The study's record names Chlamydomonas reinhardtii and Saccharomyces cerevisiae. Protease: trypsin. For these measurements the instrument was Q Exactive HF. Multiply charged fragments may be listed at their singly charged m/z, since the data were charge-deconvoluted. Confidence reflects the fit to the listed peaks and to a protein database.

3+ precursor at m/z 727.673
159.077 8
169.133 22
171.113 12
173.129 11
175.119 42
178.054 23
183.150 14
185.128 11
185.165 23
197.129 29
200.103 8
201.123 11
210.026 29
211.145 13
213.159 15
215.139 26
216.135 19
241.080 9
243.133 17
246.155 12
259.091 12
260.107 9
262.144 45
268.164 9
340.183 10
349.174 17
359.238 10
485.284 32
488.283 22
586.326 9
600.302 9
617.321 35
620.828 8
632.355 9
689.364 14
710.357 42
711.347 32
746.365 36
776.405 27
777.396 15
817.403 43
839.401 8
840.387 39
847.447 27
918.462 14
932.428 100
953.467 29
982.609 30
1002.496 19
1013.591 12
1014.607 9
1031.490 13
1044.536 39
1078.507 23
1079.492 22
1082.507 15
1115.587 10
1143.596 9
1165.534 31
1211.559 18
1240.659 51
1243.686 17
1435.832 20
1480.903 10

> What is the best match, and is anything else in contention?
LVMQYAEEDAVDAEEEIAR (confidence 99%)

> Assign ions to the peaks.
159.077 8 ?
169.133 22 ?
171.113 12 ?
173.129 11 ?
175.119 42 y1
178.054 23 ?
183.150 14 ?
185.128 11 ?
185.165 23 a2
197.129 29 ?
200.103 8 ?
201.123 11 ?
210.026 29 ?
211.145 13 ?
213.159 15 b2
215.139 26 ?
216.135 19 ?
241.080 9 ?
243.133 17 ?
246.155 12 y2
259.091 12 ?
260.107 9 ?
262.144 45 ?
268.164 9 ?
340.183 10 ?
349.174 17 ?
359.238 10 y3
485.284 32 ?
488.283 22 y4
586.326 9 ?
600.302 9 y5-17
617.321 35 y5
620.828 8 ?
632.355 9 ?
689.364 14 ?
710.357 42 ?
711.347 32 ?
746.365 36 y6
776.405 27 ?
777.396 15 ?
817.403 43 y7
839.401 8 ?
840.387 39 ?
847.447 27 ?
918.462 14 ?
932.428 100 y8
953.467 29 ?
982.609 30 ?
1002.496 19 ?
1013.591 12 ?
1014.607 9 ?
1031.490 13 y9
1044.536 39 ?
1078.507 23 ?
1079.492 22 ?
1082.507 15 ?
1115.587 10 ?
1143.596 9 ?
1165.534 31 ?
1211.559 18 ?
1240.659 51 ?
1243.686 17 ?
1435.832 20 ?
1480.903 10 ?

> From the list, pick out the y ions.
y1, y2, y3, y4, y5, y6, y7, y8 and y9.

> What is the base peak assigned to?
What appears at m/z 932.428 is y8, namely the last 8 residues (DAEEEIAR), charge 1+.

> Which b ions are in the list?
b2.